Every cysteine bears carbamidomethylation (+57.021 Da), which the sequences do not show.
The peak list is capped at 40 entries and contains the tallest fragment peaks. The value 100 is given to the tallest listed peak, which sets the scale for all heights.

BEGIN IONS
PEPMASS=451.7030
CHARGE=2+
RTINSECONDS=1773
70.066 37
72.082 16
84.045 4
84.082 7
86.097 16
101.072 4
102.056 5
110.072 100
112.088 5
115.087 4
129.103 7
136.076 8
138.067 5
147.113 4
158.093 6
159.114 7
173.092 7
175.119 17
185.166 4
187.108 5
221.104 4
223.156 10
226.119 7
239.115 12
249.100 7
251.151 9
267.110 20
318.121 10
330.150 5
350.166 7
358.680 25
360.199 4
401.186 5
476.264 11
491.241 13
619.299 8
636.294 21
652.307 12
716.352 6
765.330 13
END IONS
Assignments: {"175.12": "y1+ +R", "476.26": "y4+ +PFG", "636.29": "y5+ +C", "765.33": "y6+ +E", "267.11": "b2+ +HE", "158.09": "y1-NH3+", "249.10": "b2-H2O+", "239.12": "a2+", "70.07": "imm. P", "84.05": "imm. E-H2O", "102.06": "imm. E", "110.07": "imm. H", "112.09": "imm. R-NH3"}
Proposed sequence: HECPFGR
Confidence: 99%
Modified residues: only the fixed ones; Chemical formula: C38H55N13O11S; Calculated mass: 901.3865 Da; Bonds covered: 4 of 6; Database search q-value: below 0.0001; Observed mass: 901.391 Da

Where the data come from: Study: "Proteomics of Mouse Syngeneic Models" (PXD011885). The sample comes from Mus musculus. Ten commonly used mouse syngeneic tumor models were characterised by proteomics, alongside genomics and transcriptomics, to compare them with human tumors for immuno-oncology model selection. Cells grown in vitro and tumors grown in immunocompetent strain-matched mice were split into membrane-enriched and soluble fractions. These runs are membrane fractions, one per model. The sample: strain: EL4; tumor type: T cell lymphoma; extract: membrane-enriched fraction. Digestion: trypsin. Data were collected with HCD fragmentation on Q Exactive.